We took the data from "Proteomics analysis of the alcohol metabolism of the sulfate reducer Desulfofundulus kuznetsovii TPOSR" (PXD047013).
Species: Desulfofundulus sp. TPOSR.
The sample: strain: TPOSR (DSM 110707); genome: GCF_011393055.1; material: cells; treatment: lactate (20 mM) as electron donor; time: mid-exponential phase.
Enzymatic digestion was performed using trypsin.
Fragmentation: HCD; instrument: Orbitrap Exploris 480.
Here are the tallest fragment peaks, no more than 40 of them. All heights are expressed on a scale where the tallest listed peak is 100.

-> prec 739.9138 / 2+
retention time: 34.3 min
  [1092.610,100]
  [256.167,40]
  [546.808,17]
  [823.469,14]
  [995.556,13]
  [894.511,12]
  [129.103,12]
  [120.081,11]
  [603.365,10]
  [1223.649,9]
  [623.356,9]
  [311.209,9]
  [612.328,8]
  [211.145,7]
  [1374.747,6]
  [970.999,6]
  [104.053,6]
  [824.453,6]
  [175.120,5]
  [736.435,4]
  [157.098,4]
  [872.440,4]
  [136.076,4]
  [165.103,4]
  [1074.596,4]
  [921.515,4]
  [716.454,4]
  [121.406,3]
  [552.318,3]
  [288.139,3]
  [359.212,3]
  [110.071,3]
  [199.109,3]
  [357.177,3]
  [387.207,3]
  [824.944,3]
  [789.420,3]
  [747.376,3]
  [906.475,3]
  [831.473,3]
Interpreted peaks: 104.053 immonium M; 129.103 a2; 136.076 immonium Y; 157.098 b2; 175.120 y1; 199.109 PT internal; 256.167 b3; 288.139 GVM internal; 357.177 PTAS internal; 359.212 a4; 387.207 b4; 546.808 y10++; 552.318 y4; 612.328 y11++; 623.356 y5; 736.435 y6; 823.469 y7; 894.511 y8; 995.556 y9; 1074.596 y10-H2O; 1092.610 y10; 1223.649 y11
Best candidate: VGVMPTASIAYLTR (confidence 0.90)
Chemical formula: C66H111N17O19S
Calculated mass: 1477.7963 Da
Mass error: +11.3 ppm
Matched intensity: 76%
Cleavages seen: 10 of 13
From protein: Phosphoglucosamine mutase (glmM, A0A1M6E4G1)
Residues: 82-95
Measured neutral mass: 1477.813 Da